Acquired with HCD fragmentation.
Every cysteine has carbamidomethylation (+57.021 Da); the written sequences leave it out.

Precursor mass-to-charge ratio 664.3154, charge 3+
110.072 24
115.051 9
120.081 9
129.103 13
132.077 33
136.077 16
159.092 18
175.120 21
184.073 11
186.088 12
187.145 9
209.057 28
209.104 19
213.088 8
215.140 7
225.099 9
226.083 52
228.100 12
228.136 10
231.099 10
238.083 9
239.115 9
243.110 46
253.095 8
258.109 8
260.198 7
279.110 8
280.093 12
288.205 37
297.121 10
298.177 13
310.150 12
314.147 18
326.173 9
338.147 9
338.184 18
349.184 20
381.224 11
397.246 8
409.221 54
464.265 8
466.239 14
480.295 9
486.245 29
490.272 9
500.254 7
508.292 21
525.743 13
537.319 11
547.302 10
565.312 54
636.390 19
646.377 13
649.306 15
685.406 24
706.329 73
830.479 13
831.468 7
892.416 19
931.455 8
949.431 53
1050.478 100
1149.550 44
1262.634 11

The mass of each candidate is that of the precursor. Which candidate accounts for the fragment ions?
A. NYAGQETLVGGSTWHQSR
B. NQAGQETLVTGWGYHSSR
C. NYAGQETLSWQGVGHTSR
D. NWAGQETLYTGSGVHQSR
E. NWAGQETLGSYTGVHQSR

Candidate B: NQAGQETLVTGWGYHSSR. Totals of matched b and y ions: 1 for A, 13 for B, 2 for C, 1 for D and 1 for E.

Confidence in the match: 0.90
Fragment annotation: imm. H = 110.072, imm. Y = 136.077, imm. W = 159.092, y1 = 175.120, internal-GQ = 186.088, internal-TL-CO = 187.145, internal-ET-H2O = 213.088, internal-TL = 215.140, b2-H2O = 225.099, b2-NH3 = 226.083, internal-ET = 231.099, b2 = 243.110, internal-QE = 258.109, b3-NH3 = 297.121, b3 = 314.147, y3 = 349.184, y4 = 486.245, y9²⁺ = 525.743, y5 = 649.306, y6 = 706.329, y7 = 892.416, y8 = 949.431, y9 = 1050.478, y10 = 1149.550, y11 = 1262.634